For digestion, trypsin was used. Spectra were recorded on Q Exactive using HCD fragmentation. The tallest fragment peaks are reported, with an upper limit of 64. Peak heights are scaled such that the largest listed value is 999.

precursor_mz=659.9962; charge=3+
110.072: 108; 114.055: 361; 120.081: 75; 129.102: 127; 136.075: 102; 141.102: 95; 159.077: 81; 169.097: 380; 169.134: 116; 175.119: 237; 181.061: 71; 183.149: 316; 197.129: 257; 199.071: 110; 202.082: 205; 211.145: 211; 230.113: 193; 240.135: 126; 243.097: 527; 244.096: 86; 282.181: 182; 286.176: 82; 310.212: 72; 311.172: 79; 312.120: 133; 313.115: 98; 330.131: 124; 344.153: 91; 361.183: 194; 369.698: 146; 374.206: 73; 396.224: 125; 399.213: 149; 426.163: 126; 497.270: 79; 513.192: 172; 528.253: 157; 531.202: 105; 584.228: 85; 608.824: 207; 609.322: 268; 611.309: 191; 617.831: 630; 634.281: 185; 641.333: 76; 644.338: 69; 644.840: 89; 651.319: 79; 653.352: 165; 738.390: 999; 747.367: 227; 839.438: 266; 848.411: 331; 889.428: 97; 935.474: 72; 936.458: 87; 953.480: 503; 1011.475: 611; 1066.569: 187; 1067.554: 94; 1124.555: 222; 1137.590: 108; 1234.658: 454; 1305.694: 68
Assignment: [Acetyl]-AESNSAAAPALNTPIESHR
Assignment confidence: very strong
Calculated mass: 1976.9552 Da
Share of listed intensity explained: 72%
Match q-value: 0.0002
Protein: Plasma membrane ATPase (BJF96_g5017, A0A2J8C3N6)
Protein positions: 2-20
Taxon: Verticillium dahliae
Peak identities: {"110.072": "Imm-H", "114.055": "b1", "141.102": "int(AP-CO)", "159.077": "int(SA)", "169.097": "int(AP)", "175.119": "y1", "183.149": "int(PI-CO)", "202.082": "int(SN)", "211.145": "int(PI)", "230.113": "int(SAA)", "240.135": "int(AAP)", "243.097": "b2", "282.181": "int(PAL)", "311.172": "int(AAAP)", "312.120": "b3-H2O", "330.131": "b3", "361.183": "y6-NH3++", "369.698": "y6++", "396.224": "int(PALN)", "399.213": "y3", "426.163": "b4-H2O", "497.270": "int(PALNT)", "513.192": "b5-H2O", "528.253": "y4", "531.202": "b5", "584.228": "b6-H2O", "608.824": "y11-H2O++", "609.322": "y11-NH3++", "617.831": "y11++", "641.333": "y5", "644.338": "y12-H2O++", "644.840": "y12-NH3++", "653.352": "y12++", "738.390": "y6", "839.438": "y7", "935.474": "y8-H2O", "936.458": "y8-NH3", "953.480": "y8", "1066.569": "y9", "1234.658": "y11", "1305.694": "y12"}